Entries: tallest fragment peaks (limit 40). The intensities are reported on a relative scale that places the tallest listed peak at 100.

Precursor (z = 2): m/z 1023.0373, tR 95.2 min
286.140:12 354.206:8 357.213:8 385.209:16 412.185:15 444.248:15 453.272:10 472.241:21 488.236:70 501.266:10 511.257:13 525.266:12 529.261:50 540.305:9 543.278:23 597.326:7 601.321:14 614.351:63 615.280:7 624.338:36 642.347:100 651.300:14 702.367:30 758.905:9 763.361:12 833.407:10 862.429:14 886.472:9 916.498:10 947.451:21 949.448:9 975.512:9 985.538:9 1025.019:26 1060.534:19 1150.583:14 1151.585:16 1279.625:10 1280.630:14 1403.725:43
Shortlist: {"GIDVSGLPFVINMTLPDEK": "99%"}
PTMs: none; Monoisotopic mass: 2044.0551 Da; Precursor error: +2.4 ppm; Bonds covered: 12 of 18; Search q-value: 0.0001; Stretches of unproven order: G1-D3, P8-F9, P16-K19
Matched peaks: 286.140 is b3 | 357.213 is a4 | 385.209 is b4 | 444.248 is a5 | 472.241 is b5 | 488.236 is y4 | 501.266 is a6 | 511.257 is b6-H2O | 529.261 is b6 | 601.321 is y5 | 614.351 is a7 | 624.338 is b7-H2O | 642.347 is b7 | 702.367 is y6 | 758.905 is y13++ | 833.407 is y7 | 886.472 is b9 | 947.451 is y8 | 985.538 is b10 | 1060.534 is y9 | 1403.725 is y12

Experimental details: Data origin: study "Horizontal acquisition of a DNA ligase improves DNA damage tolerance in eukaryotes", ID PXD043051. The sample originates from Adineta vaga. Sample details: material: whole animal soluble protein extract. Digestion was done with trypsin. Acquired on timsTOF Pro.